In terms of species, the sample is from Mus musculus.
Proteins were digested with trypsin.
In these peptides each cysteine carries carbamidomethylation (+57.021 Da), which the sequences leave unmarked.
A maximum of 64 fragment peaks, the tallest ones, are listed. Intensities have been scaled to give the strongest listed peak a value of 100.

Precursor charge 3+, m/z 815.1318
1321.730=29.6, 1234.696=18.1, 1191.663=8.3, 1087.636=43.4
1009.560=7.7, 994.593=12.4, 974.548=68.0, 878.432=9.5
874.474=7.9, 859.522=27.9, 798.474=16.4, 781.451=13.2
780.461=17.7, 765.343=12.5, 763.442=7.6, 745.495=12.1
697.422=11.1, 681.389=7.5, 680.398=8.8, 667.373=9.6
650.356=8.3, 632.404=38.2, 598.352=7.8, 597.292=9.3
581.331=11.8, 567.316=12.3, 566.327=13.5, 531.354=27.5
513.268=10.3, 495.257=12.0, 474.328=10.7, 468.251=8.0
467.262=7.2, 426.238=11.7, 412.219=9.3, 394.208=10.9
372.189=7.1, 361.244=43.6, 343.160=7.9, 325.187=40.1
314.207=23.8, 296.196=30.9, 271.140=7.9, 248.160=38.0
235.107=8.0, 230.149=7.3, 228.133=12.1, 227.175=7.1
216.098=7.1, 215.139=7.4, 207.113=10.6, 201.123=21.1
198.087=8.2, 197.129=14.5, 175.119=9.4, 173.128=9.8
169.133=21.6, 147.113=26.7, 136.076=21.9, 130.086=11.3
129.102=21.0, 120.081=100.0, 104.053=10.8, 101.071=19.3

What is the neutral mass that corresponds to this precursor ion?
Mass (neutral) 2442.374 Da, computed as (m/z − 1.00728) × 3.

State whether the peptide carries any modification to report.
None to report.

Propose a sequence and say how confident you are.
ISLLNGVTPVQSFLDNLTGILTK, probability 0.99

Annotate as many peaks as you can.
147.113 y1, 248.160 y2, 361.244 y3, 474.328 y4, 531.354 y5, 632.404 y6, 859.522 y8, 974.548 y9, 1087.636 y10, 1234.696 y11, 1321.730 y12, 201.123 b2, 314.207 b3, 598.352 b6, 697.422 b7, 798.474 b8, 994.593 b10, 129.102 y1-H2O, 130.086 y1-NH3, 230.149 y2-H2O, 296.196 b3-H2O, 581.331 b6-NH3, 680.398 b7-NH3, 780.461 b8-H2O, 781.451 b8-NH3, 1191.663 b12-H2O, 173.128 a2, 169.133 PV-CO internal, 197.129 PV internal, 198.087 QS-H2O internal, 207.113 SF-CO internal, 215.139 LT internal, 216.098 QS internal, 227.175 LL internal, 228.133 LN internal, 235.107 SF internal, 271.140 NGV internal, 325.187 PVQ internal, 343.160 LDN internal, 372.189 NGVT internal, 412.219 PVQS internal, 101.071 imm(Q), 120.081 imm(F)

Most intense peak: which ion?
The annotation at m/z 120.081 is imm(F), which stands for the immonium ion of phenylalanine.

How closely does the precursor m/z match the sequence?
Theoretical m/z 815.1317; mass error +0.1 ppm.

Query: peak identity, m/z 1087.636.
The peak at m/z 1087.636 comes from y10, that is, the last 10 residues (LDNLTGILTK), charge 1+.